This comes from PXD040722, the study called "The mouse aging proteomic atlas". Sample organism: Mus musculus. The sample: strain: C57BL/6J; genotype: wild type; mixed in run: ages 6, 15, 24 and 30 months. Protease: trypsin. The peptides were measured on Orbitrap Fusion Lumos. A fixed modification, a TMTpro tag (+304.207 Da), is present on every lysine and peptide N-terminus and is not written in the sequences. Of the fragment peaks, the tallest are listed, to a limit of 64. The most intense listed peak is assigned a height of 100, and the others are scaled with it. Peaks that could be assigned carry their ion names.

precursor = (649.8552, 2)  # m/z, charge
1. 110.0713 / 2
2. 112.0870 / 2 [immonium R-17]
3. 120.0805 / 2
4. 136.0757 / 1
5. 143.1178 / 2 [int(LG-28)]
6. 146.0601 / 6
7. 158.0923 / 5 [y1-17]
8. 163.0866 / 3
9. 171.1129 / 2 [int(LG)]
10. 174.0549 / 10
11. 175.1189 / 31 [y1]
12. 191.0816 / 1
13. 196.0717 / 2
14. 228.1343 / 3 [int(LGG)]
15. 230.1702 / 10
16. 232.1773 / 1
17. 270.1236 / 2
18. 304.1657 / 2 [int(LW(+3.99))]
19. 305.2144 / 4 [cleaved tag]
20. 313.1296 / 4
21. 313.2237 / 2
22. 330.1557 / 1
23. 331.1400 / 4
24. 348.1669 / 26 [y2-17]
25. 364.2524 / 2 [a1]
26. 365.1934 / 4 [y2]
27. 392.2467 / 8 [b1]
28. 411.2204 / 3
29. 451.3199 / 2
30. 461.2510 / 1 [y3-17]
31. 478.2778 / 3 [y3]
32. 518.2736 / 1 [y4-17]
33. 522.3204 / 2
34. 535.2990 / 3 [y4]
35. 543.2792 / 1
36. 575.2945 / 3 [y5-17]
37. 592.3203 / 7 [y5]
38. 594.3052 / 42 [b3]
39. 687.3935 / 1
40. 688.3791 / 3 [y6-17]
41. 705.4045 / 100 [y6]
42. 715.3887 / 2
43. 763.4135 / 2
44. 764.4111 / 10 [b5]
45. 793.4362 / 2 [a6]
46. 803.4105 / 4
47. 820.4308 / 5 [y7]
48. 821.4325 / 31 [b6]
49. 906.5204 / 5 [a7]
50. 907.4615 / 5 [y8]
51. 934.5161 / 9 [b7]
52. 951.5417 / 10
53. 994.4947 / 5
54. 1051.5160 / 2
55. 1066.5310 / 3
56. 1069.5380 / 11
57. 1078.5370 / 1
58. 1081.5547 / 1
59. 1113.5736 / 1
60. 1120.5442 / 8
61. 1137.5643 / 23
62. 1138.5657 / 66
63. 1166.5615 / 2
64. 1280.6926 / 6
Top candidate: SSDLGGLW(+3.99)R (90%)
Chemical formula: C50[13C]7H92N14[15N]2O18
Error: +0.6 ppm
Explained intensity: 60%
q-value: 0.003
Source protein: Flavin-containing monooxygenase 1 (Fmo1, P50285)
Organism: Mus musculus
Measured neutral mass: 1297.696 Da